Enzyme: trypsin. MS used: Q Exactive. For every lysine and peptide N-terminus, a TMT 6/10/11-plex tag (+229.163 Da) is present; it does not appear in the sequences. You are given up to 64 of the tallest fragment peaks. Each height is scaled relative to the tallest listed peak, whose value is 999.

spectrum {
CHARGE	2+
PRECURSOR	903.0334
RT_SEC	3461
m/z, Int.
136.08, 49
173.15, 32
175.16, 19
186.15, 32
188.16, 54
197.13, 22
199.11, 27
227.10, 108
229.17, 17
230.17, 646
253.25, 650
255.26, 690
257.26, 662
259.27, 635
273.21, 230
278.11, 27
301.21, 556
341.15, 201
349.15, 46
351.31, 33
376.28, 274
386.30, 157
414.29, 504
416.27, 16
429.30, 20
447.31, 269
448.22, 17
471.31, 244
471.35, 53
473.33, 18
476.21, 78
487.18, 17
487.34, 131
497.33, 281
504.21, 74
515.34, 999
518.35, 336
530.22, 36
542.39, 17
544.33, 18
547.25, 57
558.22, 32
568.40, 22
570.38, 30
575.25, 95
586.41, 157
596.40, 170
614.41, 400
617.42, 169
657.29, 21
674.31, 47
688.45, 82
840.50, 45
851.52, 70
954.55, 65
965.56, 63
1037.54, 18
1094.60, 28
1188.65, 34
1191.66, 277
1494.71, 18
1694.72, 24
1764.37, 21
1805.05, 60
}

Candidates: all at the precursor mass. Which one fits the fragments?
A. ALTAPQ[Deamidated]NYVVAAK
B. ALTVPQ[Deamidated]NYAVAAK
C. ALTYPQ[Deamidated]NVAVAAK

Selected: B, ALTVPQ[Deamidated]NYAVAAK. b and y ions matched in the spectrum: 8 for A, 16 for B and 9 for C.

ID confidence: 99%
Fragment assignments: 376.28 [y1] | 447.31 [y2] | 518.35 [y3] | 617.42 [y4] | 688.45 [y5] | 851.52 [y6] | 965.56 [y7] | 1094.60 [y8] | 1191.66 [y9] | 301.21 [b1] | 414.29 [b2] | 515.34 [b3] | 614.41 [b4] | 840.50 [b6] | 954.55 [b7] | 1188.65 [b9] | 429.30 [y2-H2O] | 497.33 [b3-H2O] | 596.40 [b4-H2O] | 273.21 [a1] | 386.30 [a2] | 487.34 [a3] | 586.41 [a4] | 1805.05 [p] | 197.13 [VP internal] | 199.11 [PQ[Deamidated]-CO internal] | 227.10 [PQ[Deamidated] internal] | 278.11 [NY internal] | 341.15 [PQ[Deamidated]N internal] | 349.15 [NYA internal] | 448.22 [NYAV internal] | 504.21 [PQ[Deamidated]NY internal] | 575.25 [PQ[Deamidated]NYA internal] | 674.31 [PQ[Deamidated]NYAV internal] | 136.08 [Y immonium] | 230.17 [cleaved tag]